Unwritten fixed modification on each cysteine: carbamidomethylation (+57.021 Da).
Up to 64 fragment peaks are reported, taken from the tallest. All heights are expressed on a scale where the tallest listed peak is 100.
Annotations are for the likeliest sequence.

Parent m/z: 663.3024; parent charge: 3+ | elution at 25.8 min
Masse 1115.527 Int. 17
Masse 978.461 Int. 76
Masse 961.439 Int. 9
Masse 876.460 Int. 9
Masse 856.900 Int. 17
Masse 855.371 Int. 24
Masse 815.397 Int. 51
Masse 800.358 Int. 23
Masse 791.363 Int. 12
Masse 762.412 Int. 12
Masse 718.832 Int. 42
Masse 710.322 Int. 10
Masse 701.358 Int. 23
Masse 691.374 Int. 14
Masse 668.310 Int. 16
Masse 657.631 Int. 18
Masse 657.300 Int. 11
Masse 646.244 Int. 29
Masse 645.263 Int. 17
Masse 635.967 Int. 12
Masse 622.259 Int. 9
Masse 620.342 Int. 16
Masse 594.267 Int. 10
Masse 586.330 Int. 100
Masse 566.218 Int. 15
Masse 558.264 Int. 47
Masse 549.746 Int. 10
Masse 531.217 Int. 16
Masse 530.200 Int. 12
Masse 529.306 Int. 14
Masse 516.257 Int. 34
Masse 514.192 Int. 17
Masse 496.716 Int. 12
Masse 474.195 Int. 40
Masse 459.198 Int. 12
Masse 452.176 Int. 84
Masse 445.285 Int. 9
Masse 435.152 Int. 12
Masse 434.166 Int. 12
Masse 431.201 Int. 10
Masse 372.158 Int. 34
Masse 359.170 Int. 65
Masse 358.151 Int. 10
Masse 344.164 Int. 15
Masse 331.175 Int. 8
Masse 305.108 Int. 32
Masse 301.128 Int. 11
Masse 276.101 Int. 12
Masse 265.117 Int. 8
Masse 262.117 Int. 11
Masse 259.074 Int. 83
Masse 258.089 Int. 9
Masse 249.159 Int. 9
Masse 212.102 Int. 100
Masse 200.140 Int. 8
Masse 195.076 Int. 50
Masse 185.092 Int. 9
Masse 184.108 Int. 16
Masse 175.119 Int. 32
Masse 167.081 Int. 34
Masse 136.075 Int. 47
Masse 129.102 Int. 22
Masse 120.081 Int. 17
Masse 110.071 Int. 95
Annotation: immonium H 110.071; immonium Y 136.075; internal PS-H2O 167.081; y1 175.119; internal PS 185.092; b2-CH4SO 212.102; b2-H2O 258.089; b2-NH3 259.074; internal YT 265.117; b2 276.101; internal YH 301.128; internal GYH 358.151; b3-NH3 372.158; internal TGYH 459.198; b8-H2O++ 496.716; y5 529.306; internal HYND 530.200; y10-NH3++ 549.746; y10++ 558.264; y6 586.330; precursor-H2O+++ 657.300; precursor-NH3+++ 657.631; y12++ 668.310; y7 701.358; b6 710.322; y13++ 718.832; y14-H2O++ 791.363; y14++ 800.358; y8 815.397; b7-H2O 855.371; y15++ 856.900; y9-NH3 961.439; y9 978.461; y10 1115.527
Best match: QM[Oxidation]LYTGYHYNDGPSAVR (99%)
Modifications: oxidation on M2
Molecular formula: C87H126N24O28S
Theoretical neutral mass: 1986.8894 Da
Precursor mass error: -2.0 ppm
Explained intensity: 62%
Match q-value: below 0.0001
Measured neutral mass: 1986.885 Da
Residues whose order the peaks leave open: Q1-M2, P13-V16

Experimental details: The sample was digested using trypsin. Measured on Q Exactive (HCD).